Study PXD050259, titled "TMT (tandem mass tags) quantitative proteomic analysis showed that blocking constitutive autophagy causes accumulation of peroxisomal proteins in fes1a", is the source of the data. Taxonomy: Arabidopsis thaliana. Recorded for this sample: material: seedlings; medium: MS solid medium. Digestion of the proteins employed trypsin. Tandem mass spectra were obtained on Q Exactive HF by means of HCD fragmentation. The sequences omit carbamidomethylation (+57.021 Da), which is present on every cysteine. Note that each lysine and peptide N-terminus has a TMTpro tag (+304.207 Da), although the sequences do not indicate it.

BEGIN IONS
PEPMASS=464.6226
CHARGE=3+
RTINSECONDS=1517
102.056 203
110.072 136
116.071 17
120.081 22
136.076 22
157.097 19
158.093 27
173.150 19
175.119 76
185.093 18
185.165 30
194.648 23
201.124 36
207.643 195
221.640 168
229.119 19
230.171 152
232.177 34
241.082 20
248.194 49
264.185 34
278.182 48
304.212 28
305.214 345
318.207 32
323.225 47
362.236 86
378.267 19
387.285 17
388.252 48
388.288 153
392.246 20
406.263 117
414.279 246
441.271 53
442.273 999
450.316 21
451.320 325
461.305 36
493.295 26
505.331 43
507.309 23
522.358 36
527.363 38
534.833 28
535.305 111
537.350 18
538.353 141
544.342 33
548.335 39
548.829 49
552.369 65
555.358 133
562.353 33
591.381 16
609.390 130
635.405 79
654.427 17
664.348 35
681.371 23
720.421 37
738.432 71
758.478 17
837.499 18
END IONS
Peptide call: HIVEGTK
ID confidence: near certain, 99%
Elemental formula: C50[13C]14H108N12[15N]4O17 | Backbone bonds with an ion: 6 of 6 | Protein match: Probable voltage-gated potassium channel subunit beta (KAB1, O23016) | Location: 99-105 | Residues whose order the peaks leave open: none
Marked peaks: 102.056 -> Imm-E, 110.072 -> Imm-H, 201.124 -> internal VE-CO, 221.640 -> b1++, 229.119 -> internal VE, 278.182 -> b2++, 305.214 -> whole tag, 414.279 -> a1+, 442.273 -> b1+, 451.320 -> y1+, 527.363 -> a2+, 537.350 -> b2-H2O+, 552.369 -> y2+, 555.358 -> b2+, 591.381 -> y3-H2O+, 609.390 -> y3+, 654.427 -> b3+, 720.421 -> y4-H2O+, 738.432 -> y4+, 837.499 -> y5+